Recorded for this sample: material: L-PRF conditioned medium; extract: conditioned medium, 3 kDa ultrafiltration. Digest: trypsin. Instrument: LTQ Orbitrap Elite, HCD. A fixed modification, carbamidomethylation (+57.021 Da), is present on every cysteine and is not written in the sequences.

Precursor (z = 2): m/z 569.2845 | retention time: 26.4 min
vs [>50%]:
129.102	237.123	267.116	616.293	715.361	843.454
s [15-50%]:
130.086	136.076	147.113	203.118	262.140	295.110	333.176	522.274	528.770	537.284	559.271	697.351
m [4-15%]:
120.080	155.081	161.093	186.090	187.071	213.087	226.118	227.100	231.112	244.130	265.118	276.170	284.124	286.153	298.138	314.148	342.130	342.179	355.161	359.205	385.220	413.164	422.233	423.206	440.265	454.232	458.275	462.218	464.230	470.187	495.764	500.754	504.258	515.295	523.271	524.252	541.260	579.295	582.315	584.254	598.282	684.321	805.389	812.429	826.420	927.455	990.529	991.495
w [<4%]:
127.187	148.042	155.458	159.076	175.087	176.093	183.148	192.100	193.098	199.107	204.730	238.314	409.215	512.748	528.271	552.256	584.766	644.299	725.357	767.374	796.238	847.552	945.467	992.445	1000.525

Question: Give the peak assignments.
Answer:
mz,ion
147.113,y1
262.140,y2
333.176,y3
462.218,y4
559.271,y5
616.293,y6
715.361,y7
843.454,y8
422.233,y8++
990.529,y9
495.764,y9++
295.110,b2
423.206,b3
522.274,b4
579.295,b5
805.389,b7
129.102,y1-H2O
130.086,y1-NH3
244.130,y2-H2O
541.260,y5-H2O
598.282,y6-H2O
697.351,y7-H2O
231.112,b2-CH4SO
359.205,b3-CH4SO
458.275,b4-CH4SO
504.258,b4-H2O
515.295,b5-CH4SO
812.429,b8-CH4SO
927.455,b9-CH4SO
267.116,a2
537.284,precursor-CH4SO++
155.081,internal-GP
159.076,internal-AD-CO
187.071,internal-AD
199.107,internal-PE-CO
227.100,internal-PE
276.170,internal-FK
284.124,internal-GPE
298.138,internal-PEA
355.161,internal-GPEA
413.164,internal-PEAD
120.080,F immonium

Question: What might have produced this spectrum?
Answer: M(ox)FKVGPEADK
Confidence: 0.99
Alternative assignments: none

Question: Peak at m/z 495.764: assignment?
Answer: mz=495.764; ion=y9++; description=the last 9 residues (FKVGPEADK), charge 2+

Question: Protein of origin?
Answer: Fibrinogen gamma chain (FGG, P02679), residues 290 to 299.

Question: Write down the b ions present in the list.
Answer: b2, b3, b4, b5 and b7.

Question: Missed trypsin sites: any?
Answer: n = 1; after K3.